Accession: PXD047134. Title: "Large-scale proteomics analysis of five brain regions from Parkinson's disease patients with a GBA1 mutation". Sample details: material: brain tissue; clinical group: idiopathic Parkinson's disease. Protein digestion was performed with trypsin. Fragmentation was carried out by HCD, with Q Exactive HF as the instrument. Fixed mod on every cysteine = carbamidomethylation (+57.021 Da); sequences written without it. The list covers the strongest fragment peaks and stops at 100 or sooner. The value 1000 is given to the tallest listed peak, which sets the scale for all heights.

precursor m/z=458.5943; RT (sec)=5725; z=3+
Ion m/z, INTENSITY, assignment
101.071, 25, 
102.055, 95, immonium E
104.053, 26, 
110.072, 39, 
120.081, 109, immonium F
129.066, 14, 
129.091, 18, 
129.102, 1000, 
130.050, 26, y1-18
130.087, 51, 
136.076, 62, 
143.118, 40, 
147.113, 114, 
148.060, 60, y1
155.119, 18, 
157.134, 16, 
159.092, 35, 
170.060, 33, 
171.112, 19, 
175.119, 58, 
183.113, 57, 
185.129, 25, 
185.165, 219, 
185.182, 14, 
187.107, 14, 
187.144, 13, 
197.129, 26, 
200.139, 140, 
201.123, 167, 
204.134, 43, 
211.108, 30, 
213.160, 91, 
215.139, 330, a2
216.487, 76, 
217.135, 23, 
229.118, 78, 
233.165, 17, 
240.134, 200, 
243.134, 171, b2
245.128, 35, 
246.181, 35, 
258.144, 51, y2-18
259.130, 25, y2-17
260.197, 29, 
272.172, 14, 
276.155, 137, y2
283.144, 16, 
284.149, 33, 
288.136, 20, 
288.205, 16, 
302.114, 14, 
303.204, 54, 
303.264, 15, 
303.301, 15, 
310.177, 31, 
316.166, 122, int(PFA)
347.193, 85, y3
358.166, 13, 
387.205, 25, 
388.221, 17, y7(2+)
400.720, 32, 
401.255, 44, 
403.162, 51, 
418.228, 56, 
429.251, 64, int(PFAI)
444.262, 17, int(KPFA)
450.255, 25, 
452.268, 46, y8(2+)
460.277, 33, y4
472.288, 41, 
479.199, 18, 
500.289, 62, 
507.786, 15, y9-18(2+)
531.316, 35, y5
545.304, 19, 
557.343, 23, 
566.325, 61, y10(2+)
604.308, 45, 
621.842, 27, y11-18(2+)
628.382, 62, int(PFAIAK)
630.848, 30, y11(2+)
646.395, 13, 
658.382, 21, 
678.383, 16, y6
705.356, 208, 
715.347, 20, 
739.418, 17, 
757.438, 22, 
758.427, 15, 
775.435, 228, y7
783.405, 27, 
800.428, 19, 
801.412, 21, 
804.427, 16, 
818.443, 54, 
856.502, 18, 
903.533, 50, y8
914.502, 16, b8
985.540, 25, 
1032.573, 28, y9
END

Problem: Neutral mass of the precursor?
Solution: With 1.00728 as the proton mass, (m/z − 1.00728) × 3 = 1372.761 Da.

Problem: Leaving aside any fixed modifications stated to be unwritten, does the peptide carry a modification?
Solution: None to report.

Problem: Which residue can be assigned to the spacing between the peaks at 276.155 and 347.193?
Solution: Between the peaks lies a gap of 71.038, matching alanine (A), for which the residue mass is 71.037.

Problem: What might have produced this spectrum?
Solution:
  IEVEKPFAIAKE - 99%
Probable co-eluting peptide: VLTWDVGK, charge 2, m/z 459.26; its peaks: y1 = 147.11, y2 = 204.13, b2 = 213.16, y3 = 303.20, y4 = 418.23, b4 = 500.29, y5 = 604.31, y6 = 705.36, y7 = 818.44